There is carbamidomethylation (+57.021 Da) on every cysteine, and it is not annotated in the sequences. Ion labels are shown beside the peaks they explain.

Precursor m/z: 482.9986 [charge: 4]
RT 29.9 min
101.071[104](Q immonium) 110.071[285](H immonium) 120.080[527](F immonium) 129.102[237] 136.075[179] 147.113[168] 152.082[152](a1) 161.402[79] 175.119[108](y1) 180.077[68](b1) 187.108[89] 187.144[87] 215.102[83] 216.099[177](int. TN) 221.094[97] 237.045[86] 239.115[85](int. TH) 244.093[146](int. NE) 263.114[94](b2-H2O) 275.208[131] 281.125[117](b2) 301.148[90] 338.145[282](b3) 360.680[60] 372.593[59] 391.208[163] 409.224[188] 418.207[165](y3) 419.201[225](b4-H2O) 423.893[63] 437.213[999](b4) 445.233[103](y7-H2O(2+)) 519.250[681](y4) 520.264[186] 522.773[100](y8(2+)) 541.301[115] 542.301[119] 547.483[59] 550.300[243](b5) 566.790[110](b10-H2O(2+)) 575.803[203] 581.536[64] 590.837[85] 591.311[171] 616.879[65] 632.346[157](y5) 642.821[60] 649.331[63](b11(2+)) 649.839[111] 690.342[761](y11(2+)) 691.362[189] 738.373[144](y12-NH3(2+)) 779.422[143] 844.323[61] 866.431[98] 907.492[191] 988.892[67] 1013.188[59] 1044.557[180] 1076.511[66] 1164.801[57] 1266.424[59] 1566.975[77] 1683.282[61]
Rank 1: [Acetyl]-HTGVIPTHHQFITNER
Match probability: 99%
Modified residues: acetylation on the N-terminus; Precursor error: +0.0 ppm; Backbone bonds with an ion: 10 of 15; Protein's organism: Homo sapiens; Neutral mass: 1927.965 Da; Stretches of unproven order: P6-H8, H9-F11, N14-E15

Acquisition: The material is from Homo sapiens. Cleaved with trypsin. How were the ions fragmented? By HCD.